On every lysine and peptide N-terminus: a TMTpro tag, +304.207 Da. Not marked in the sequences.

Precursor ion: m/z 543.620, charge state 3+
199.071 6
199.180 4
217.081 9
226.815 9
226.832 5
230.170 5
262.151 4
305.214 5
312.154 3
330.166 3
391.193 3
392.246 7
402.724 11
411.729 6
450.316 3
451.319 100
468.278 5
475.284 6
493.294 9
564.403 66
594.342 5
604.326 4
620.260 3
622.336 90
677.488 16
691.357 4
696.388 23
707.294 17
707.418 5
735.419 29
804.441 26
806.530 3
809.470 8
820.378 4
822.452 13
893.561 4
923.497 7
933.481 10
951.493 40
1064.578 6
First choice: YLDLISNDESR
Match confidence: 0.90
Alternative assignments: -
Calculated mass: 1627.8378 Da
Intensity explained: 12%
Bond coverage: 7 of 10
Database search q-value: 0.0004
Peak labels: 262.151 is y2, 391.193 is y3, 620.260 is y5, 707.294 is y6, 820.378 is y7, 468.278 is b1, 696.388 is b3, 809.470 is b4, 305.214 is whole tag

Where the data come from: Protein cleavage by trypsin. Instrument | Orbitrap Fusion Lumos.